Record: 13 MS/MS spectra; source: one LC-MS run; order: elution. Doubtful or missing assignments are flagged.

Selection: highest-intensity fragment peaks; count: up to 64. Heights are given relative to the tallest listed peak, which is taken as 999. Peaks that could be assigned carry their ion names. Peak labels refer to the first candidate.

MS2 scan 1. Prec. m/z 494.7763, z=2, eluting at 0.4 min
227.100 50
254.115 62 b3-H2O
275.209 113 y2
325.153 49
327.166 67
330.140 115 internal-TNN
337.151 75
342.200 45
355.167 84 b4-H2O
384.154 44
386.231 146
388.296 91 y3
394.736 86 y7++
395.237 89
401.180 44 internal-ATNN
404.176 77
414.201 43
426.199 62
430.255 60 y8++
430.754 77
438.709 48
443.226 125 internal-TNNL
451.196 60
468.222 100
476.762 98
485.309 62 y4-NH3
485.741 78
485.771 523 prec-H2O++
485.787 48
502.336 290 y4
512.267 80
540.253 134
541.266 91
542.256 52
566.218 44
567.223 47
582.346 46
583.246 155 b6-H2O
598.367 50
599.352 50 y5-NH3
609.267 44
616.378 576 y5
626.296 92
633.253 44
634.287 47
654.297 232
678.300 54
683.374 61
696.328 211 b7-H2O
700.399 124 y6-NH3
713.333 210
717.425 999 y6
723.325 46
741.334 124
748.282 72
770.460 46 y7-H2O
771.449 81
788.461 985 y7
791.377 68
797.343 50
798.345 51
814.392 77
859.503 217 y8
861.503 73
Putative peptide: EAATNNLKK
Match confidence: very strong, 99%
Other possibilities: none
Formula: C41H73N13O15
Bond coverage: 7 of 8

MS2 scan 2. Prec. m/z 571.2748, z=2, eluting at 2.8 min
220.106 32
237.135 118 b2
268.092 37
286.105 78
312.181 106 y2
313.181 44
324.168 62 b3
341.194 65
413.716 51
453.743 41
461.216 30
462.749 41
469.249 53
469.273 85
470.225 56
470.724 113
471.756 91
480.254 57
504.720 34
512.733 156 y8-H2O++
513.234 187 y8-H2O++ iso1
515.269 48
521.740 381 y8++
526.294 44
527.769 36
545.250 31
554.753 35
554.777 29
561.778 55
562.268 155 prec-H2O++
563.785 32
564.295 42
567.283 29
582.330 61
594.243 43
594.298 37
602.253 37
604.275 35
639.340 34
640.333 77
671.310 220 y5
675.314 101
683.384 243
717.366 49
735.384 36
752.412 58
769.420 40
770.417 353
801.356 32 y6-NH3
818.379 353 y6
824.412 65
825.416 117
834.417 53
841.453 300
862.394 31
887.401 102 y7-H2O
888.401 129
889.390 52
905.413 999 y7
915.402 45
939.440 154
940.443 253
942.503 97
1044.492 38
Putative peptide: VHSFTEEHR
Match confidence: moderate, 80%
Other possibilities: other, very weak, 20%

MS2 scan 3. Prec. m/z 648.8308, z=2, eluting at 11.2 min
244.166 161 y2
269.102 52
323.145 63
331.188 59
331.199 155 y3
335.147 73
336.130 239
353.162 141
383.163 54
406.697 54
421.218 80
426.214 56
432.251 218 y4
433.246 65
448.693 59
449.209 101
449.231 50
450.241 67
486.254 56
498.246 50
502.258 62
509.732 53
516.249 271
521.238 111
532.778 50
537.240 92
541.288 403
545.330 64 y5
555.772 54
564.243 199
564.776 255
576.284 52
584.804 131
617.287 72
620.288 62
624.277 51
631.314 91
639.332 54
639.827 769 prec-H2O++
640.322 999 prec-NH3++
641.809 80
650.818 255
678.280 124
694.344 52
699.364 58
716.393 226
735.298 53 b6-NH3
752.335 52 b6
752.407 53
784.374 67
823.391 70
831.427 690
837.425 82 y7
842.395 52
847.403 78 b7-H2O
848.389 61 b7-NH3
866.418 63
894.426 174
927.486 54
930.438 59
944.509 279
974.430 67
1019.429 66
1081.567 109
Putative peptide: TLMNEYLTSPK
Match confidence: moderate, 75%
Other possibilities: other, very weak, 25%

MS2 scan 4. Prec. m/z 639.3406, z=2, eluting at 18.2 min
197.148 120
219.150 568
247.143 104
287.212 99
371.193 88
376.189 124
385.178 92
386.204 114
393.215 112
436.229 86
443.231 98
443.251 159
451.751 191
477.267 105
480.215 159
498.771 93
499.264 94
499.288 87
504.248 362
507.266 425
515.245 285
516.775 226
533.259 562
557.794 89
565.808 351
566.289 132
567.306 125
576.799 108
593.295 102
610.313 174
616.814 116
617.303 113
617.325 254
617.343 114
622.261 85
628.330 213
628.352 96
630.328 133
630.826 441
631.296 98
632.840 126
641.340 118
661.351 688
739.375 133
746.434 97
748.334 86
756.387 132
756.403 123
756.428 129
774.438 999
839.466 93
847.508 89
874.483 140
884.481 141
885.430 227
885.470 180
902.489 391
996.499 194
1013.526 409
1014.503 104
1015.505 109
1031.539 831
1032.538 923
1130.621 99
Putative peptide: none found

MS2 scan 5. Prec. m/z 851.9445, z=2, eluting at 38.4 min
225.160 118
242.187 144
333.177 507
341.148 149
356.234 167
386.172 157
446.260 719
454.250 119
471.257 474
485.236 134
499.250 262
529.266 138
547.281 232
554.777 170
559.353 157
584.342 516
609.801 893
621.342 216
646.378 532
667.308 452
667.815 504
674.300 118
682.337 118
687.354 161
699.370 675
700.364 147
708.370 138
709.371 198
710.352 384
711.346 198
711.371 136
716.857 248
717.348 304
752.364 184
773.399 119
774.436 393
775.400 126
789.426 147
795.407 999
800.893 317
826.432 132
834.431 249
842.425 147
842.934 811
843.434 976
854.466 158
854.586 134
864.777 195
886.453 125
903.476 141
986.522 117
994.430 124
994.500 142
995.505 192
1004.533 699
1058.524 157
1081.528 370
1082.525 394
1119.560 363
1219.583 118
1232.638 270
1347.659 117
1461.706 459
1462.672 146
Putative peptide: no peptide assigned

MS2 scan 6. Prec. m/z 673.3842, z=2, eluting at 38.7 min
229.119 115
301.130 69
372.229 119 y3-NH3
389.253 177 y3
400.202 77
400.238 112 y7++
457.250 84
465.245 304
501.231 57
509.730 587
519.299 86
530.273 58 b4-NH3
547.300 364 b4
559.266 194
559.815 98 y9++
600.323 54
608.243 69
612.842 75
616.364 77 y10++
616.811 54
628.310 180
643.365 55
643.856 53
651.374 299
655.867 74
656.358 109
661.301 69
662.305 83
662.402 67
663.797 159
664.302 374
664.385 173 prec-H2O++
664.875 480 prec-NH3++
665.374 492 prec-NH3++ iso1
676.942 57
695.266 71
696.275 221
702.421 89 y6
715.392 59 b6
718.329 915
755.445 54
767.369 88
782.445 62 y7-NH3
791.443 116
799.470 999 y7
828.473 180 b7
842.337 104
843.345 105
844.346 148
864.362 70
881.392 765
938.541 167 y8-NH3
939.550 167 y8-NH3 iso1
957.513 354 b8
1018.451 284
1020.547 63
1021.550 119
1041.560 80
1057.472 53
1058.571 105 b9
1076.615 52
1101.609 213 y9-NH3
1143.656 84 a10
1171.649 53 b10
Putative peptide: NLYRPALETLR
Match confidence: very strong, 99%
Other possibilities: none
Formula: C60H100N18O17
Bond coverage: 9 of 10

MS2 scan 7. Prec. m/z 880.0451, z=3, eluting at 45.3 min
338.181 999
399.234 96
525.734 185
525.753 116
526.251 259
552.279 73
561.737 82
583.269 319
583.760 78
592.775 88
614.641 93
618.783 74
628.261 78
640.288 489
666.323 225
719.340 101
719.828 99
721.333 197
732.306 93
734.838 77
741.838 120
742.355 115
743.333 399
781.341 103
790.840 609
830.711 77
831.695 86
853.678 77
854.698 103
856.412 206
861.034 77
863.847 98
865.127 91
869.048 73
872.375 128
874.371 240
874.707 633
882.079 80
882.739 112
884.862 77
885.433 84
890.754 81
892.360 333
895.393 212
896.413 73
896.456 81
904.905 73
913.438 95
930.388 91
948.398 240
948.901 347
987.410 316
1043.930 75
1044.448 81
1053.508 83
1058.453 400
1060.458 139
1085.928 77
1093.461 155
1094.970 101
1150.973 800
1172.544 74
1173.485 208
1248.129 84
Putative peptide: unknown

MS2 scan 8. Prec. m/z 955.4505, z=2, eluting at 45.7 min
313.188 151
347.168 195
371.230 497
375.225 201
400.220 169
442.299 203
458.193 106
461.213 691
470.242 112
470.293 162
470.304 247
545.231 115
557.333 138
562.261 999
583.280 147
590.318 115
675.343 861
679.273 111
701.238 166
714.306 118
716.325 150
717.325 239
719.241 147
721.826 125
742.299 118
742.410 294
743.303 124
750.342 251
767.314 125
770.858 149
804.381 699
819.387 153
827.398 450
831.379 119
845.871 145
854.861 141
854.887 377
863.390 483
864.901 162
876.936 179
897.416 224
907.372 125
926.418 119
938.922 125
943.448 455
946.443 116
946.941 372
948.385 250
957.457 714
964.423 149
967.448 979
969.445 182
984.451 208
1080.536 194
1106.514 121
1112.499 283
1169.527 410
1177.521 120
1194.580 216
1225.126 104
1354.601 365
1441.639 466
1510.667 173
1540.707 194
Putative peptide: none found

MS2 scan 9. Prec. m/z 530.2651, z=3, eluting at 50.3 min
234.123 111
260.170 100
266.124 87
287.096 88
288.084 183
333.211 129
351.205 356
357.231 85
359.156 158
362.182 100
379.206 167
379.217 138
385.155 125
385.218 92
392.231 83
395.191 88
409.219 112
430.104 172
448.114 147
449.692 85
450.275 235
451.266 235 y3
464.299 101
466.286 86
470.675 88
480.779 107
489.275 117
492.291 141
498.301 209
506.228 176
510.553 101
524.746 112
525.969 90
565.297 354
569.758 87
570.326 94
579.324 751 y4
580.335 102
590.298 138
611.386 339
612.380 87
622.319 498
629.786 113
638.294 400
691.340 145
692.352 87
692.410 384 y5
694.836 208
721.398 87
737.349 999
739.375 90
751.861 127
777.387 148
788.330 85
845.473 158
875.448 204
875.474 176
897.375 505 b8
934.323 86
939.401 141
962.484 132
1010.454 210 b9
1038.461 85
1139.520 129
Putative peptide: MSNTSQTFIQYLR
Match confidence: very weak, 35%
Other possibilities: other, moderate, 65%

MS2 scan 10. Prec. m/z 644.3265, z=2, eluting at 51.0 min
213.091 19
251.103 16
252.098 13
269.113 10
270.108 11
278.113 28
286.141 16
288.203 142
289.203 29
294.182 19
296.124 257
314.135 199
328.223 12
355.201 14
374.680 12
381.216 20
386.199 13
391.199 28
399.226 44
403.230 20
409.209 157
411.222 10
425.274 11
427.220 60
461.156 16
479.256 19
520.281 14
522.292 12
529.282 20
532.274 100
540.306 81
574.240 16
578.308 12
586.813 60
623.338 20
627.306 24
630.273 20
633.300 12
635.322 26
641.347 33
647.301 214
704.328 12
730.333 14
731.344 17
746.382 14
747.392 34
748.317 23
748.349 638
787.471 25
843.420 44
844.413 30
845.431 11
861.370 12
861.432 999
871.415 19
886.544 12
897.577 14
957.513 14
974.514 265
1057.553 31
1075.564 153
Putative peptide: no confident match

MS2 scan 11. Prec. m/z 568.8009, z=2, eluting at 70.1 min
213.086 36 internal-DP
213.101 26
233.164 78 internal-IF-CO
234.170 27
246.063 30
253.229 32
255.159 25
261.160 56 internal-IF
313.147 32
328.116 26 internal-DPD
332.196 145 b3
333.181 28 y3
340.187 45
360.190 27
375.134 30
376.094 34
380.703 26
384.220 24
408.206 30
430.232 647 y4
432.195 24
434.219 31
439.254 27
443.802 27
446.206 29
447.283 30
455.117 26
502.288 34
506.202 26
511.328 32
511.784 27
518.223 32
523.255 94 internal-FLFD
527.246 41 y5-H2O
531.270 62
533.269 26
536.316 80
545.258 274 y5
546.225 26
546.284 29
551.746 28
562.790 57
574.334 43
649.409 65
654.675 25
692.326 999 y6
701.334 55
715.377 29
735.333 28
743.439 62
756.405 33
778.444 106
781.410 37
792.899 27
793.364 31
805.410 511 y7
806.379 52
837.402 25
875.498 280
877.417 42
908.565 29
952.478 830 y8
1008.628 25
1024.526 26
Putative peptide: AIFLFDPDAK
Match confidence: strong, 95%
Other possibilities: none
Formula: C55H81N11O15
Bond coverage: 6 of 9

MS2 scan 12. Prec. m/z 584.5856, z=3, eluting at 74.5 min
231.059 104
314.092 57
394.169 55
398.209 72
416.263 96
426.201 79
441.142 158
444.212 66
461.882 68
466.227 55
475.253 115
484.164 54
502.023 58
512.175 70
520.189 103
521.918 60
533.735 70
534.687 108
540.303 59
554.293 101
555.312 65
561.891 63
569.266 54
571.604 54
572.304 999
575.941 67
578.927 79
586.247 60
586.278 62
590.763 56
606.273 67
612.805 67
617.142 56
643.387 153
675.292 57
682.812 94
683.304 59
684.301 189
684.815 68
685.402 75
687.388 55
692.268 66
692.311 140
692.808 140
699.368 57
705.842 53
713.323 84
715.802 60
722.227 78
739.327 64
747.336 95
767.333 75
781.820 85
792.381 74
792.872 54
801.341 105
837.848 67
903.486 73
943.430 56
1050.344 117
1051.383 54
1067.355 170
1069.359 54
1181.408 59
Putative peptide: none found

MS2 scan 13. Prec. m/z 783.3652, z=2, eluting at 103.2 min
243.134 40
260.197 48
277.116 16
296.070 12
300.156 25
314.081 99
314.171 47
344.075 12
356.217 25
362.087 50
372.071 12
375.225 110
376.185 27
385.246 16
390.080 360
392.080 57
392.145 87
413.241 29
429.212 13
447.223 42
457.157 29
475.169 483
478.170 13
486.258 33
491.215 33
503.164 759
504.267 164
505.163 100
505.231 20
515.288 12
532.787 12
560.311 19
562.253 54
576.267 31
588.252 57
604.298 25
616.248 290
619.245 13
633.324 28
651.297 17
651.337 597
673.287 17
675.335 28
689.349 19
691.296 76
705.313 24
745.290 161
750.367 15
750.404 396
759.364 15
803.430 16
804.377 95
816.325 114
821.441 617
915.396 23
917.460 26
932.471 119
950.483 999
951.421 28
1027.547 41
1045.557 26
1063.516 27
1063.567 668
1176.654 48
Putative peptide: no peptide assigned

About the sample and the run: The sample was obtained from Adineta vaga. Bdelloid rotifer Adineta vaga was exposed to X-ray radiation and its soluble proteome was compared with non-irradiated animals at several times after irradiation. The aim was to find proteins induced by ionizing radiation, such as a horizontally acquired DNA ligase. For digestion, trypsin was used. MS used: timsTOF Pro.